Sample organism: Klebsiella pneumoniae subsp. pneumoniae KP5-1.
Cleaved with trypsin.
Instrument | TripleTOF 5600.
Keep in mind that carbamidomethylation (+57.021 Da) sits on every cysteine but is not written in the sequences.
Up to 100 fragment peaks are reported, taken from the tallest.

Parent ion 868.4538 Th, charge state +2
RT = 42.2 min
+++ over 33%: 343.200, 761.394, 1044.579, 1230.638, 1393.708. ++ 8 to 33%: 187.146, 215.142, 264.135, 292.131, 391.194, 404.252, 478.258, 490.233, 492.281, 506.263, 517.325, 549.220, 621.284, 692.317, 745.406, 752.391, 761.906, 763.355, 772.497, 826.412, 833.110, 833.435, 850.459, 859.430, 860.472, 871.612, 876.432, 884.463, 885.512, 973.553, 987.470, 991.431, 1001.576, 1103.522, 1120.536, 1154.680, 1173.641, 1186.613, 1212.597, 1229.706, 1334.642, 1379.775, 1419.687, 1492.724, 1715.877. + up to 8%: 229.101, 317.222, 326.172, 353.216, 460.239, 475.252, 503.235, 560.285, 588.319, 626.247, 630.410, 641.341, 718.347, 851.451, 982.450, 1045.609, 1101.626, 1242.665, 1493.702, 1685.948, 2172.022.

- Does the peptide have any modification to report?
  No, none to report.

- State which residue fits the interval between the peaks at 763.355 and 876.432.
  The interval measures 113.077 and matches leucine or isoleucine (L/I), residue mass 113.084.

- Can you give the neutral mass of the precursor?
  1734.893 Da, found by subtracting 1.00728 from the m/z and multiplying the difference by 2.

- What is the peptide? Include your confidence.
  TLQYGEALDDLLSGIK, firm, 99%

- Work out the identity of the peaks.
  a2 (187.15); b2 (215.14); QY-CO internal (264.14); QY internal (292.13); y3 (317.22); b3-NH3 (326.17); b3 (343.20); y4 (404.25); y9-H2O(2+) (478.26); b4 (506.26); y5 (517.33); y6 (630.41); b6 (692.32); y14-H2O(2+) (752.39); y14(2+) (761.39); y14(2+) iso1 (761.91); b7 (763.36); parent-H2O(2+) (859.43); y8 (860.47); b8 (876.43); y9 (973.55); b9 (991.43); y10 (1044.58); y11 (1173.64); y12-H2O (1212.60); y12 (1230.64); y13 (1393.71); b13 (1419.69)

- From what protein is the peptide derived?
  Dihydroorotate dehydrogenase (quinone) (pyrD, A6T739), residues 183 to 198.

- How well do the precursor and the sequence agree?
  The calculated m/z equals 868.4593; accordingly, the error equals -6.3 ppm.